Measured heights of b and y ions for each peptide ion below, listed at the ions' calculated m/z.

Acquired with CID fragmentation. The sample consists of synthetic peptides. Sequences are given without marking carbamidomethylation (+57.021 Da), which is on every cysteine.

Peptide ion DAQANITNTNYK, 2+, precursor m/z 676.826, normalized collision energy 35
310.1761;583 [y2], 315.1299;972 [b3], 370.6823;30 [y6²⁺], 386.1670;1560 [b4], 424.2191;962 [y3], 427.2243;25 [y7²⁺], 484.2458;105 [y8²⁺], 500.2100;977 [b5],
519.7643;42 [y9²⁺], 525.2667;1887 [y4], 583.7936;3237 [y10²⁺], 613.2940;5586 [b6], 619.3122;439 [y11²⁺], 639.3097;2455 [y5], 714.3417;1296 [b7], 740.3574;10000 [y6],
828.3846;689 [b8], 853.4414;2654 [y7], 929.4323;837 [b9], 967.4843;4324 [y8], 1038.5215;3857 [y9], 1043.4752;510 [b10], 1166.5801;147 [y10], 1206.5386;961 [b11]

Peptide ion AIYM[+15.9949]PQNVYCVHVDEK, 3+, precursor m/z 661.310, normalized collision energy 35
185.1284;9 [b2], 276.1554;484 [y2], 314.1585;31 [y5²⁺], 348.1918;522 [b3], 363.6927;58 [y6²⁺], 391.1823;79 [y3], 443.7080;108 [y7²⁺], 490.2508;85 [y4],
495.2272;1190 [b4], 525.2397;153 [y8²⁺], 574.7739;105 [y9²⁺], 592.2800;85 [b5], 627.3097;240 [y5], 631.7953;189 [y10²⁺], 695.8246;54 [y11²⁺], 720.3385;35 [b6],
726.3781;148 [y6], 744.3510;10000 [y12²⁺], 746.8392;292 [b12²⁺], 796.3734;100 [b13²⁺], 817.8687;2546 [y13²⁺], 834.3815;87 [b7], 853.8869;1896 [b14²⁺], 886.4088;179 [y7],
899.4004;6099 [y14²⁺], 918.4082;80 [b15²⁺], 933.4499;190 [b8], 955.9424;28 [y15²⁺], 1049.4720;180 [y8], 1096.5132;54 [b9], 1148.5405;55 [y9], 1256.5438;4 [b10],
1262.5834;17 [y10], 1355.6123;22 [b11], 1390.6420;7 [y11], 1487.6947;75 [y12]

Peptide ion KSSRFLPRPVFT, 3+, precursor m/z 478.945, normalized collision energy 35
216.1343;29 [b2], 230.1373;24 [b4²⁺], 267.1339;588 [y2], 303.6715;46 [b5²⁺], 310.1818;3 [y5²⁺], 358.7081;305 [y6²⁺], 360.2136;752 [b6²⁺], 366.2024;13 [y3],
408.7400;42 [b7²⁺], 415.2502;8 [y7²⁺], 463.2551;316 [y4], 486.7905;193 [b8²⁺], 488.7844;10 [y8²⁺], 535.3169;16 [b9²⁺], 566.8349;21 [y9²⁺], 584.8511;1984 [b10²⁺],
606.3358;12 [b5], 610.3510;986 [y10²⁺], 619.3562;79 [y5], 653.8669;9136 [y11²⁺], 658.3853;10000 [b11²⁺], 716.4090;2057 [y6], 719.4199;132 [b6], 816.4727;5 [b7],
829.4930;71 [y7], 976.5615;70 [y8]

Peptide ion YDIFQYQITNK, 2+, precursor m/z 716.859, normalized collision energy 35
261.1557;927 [y2], 279.0975;1150 [b2], 362.2034;3237 [y3], 392.1816;2404 [b3], 447.7376;224 [y7²⁺], 475.2875;2976 [y4], 521.2719;511 [y8²⁺], 539.2500;1233 [b4],
577.8138;2128 [y9²⁺], 603.3461;3635 [y5], 635.3273;122 [y10²⁺], 667.3086;3430 [b5], 766.4094;7339 [y6], 830.3719;2080 [b6], 894.4680;5698 [y7], 958.4305;2191 [b7],
1041.5364;10000 [y8], 1071.5145;4075 [b8], 1154.6205;2961 [y9], 1172.5623;1422 [b9], 1269.6473;442 [y10], 1286.6052;707 [b10]

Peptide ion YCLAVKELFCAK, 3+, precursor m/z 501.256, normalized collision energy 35
147.1128;104 [y1], 189.5939;39 [y3²⁺], 218.1499;385 [y2], 263.1281;237 [y4²⁺], 319.6702;157 [y5²⁺], 324.1013;4116 [b2], 378.1806;982 [y3], 384.1915;59 [y6²⁺],
432.7178;479 [b7²⁺], 437.1853;912 [b3], 508.2224;477 [b4], 525.2490;3210 [y4], 589.8337;274 [y10²⁺], 607.2908;1182 [b5], 638.3331;1946 [y5], 642.8094;754 [b10²⁺],
669.8491;10000 [y11²⁺], 678.3279;641 [b11²⁺], 735.3858;284 [b6], 767.3756;2546 [y6], 864.4284;331 [b7], 895.4706;357 [y7], 977.5125;125 [b8], 994.5390;120 [y8],
1065.5762;43 [y9], 1124.5809;24 [b9], 1178.6602;1 [y10]

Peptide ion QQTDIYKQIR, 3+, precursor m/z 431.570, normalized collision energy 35
175.1190;268 [y1], 208.6344;81 [y3²⁺], 257.1244;242 [b2], 272.6819;622 [y4²⁺], 288.2030;1974 [y2], 354.2136;3152 [y5²⁺], 358.1721;96 [b3], 410.7556;8975 [y6²⁺],
416.2616;1180 [y3], 439.2243;224 [b7²⁺], 468.2691;10000 [y7²⁺], 473.1991;256 [b4], 503.2536;1425 [b8²⁺], 518.7929;9746 [y8²⁺], 544.3566;251 [y4], 559.7957;76 [b9²⁺],
582.8222;492 [y9²⁺], 586.2831;36 [b5], 707.4199;74 [y5], 749.3464;21 [b6], 877.4414;11 [b7], 1005.5000;4 [b8]

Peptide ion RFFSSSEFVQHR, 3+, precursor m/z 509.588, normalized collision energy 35
156.5926;83 [y2²⁺], 175.1190;1033 [y1], 220.6219;184 [y3²⁺], 226.1263;96 [b3²⁺], 270.1561;1095 [y4²⁺], 304.1768;347 [b2], 312.1779;2764 [y2], 313.1583;378 [b5²⁺],
343.6903;4675 [y5²⁺], 356.6743;76 [b6²⁺], 408.2116;833 [y6²⁺], 421.1956;331 [b7²⁺], 440.2365;10000 [y3], 451.2452;597 [b3], 451.7276;1566 [y7²⁺], 494.7298;1135 [b8²⁺],
495.2436;1453 [y8²⁺], 538.2772;995 [b4], 539.3049;7324 [y4], 544.2640;624 [b9²⁺], 608.2933;460 [b10²⁺], 612.2938;276 [y10²⁺], 625.3093;2388 [b5], 676.8228;927 [b11²⁺],
685.8280;1042 [y11²⁺], 686.3733;6240 [y5], 712.3413;2103 [b6], 815.4158;887 [y6], 841.3839;7476 [b7], 902.4479;246 [y7], 988.4523;3335 [b8], 989.4799;2080 [y8],
1076.5120;38 [y9], 1087.5208;567 [b9], 1215.5793;400 [b10]

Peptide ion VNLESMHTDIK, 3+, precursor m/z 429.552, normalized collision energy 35
147.1128;184 [y1], 188.1155;6 [y3²⁺], 214.1186;1658 [b2], 260.1969;3699 [y2], 307.1689;79 [y5²⁺], 327.2027;410 [b3], 372.6891;172 [y6²⁺], 375.2238;32 [y3],
406.1920;91 [b7²⁺], 416.2051;1459 [y7²⁺], 456.2453;172 [b4], 476.2715;113 [y4], 480.7264;1131 [y8²⁺], 514.2293;2949 [b9²⁺], 537.2684;10000 [y9²⁺], 543.2773;88 [b5],
570.7713;85 [b10²⁺], 594.2899;2683 [y10²⁺], 613.3304;100 [y5], 674.3178;39 [b6], 744.3709;38 [y6], 811.3767;7 [b7], 831.4029;164 [y7], 912.4244;39 [b8],
960.4455;53 [y8], 1027.4513;11 [b9]

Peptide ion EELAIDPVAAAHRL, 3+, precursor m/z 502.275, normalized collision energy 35
213.1346;48 [y3²⁺], 259.0925;136 [b2], 284.1717;18 [y5²⁺], 288.2030;18 [y2], 319.6903;26 [y6²⁺], 369.2245;16 [y7²⁺], 372.1765;63 [b3], 417.7509;763 [y8²⁺],
425.2619;2461 [y3], 443.2137;53 [b4], 475.2643;6934 [y9²⁺], 496.2990;14 [y4], 531.8063;10000 [y10²⁺], 556.2977;20 [b5], 567.3250;4883 [y11²⁺], 567.3362;4883 [y5],
609.3117;10 [b12²⁺], 623.8669;985 [y12²⁺], 638.3733;81 [y6], 671.3246;24 [b6], 687.3622;141 [b13²⁺], 688.3882;65 [y13²⁺], 737.4417;7 [y7], 768.3774;12 [b7],
834.4944;21 [y8], 867.4458;7 [b8], 938.4829;2 [b9], 949.5214;2 [y9], 1009.5201;1 [b10]

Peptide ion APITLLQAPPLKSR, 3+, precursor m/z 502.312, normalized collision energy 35
169.0972;983 [b2], 175.1190;59 [y1], 252.1686;34 [y4²⁺], 262.1510;144 [y2], 282.1812;850 [b3], 300.6950;476 [y5²⁺], 349.2214;6690 [y6²⁺], 383.2289;705 [b4],
384.7400;1400 [y7²⁺], 390.2459;210 [y3], 448.7693;1641 [y8²⁺], 496.3130;502 [b5], 505.3113;216 [y9²⁺], 561.8533;3106 [y10²⁺], 600.3828;1064 [y5], 609.3970;627 [b6],
612.3771;10000 [y11²⁺], 622.3923;181 [b12²⁺], 665.9083;22 [b13²⁺], 668.9192;8203 [y12²⁺], 697.4355;2171 [y6], 717.4456;1420 [y13²⁺], 737.4556;644 [b7], 768.4727;1119 [y7],
808.4927;1749 [b8], 896.5312;200 [y8], 905.5455;20 [b9], 1002.5983;2 [b10], 1009.6153;28 [y9], 1115.6823;13 [b11], 1122.6993;6 [y10]

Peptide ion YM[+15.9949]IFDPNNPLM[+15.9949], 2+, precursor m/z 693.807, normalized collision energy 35
279.1373;4827 [y2], 311.1060;2681 [b2], 376.1901;5815 [y3], 424.1901;3176 [b3], 490.2330;3079 [y4], 571.2585;7324 [b4], 604.2759;557 [y5], 686.2854;8867 [b5],
701.3287;6743 [y6], 783.3382;34 [b6], 816.3557;10000 [y7], 897.3811;2062 [b7], 963.4241;1675 [y8], 1011.4241;4731 [b8], 1076.5081;61 [y9], 1108.4768;46 [b9],
1221.5609;2810 [b10], 1223.5435;85 [y10]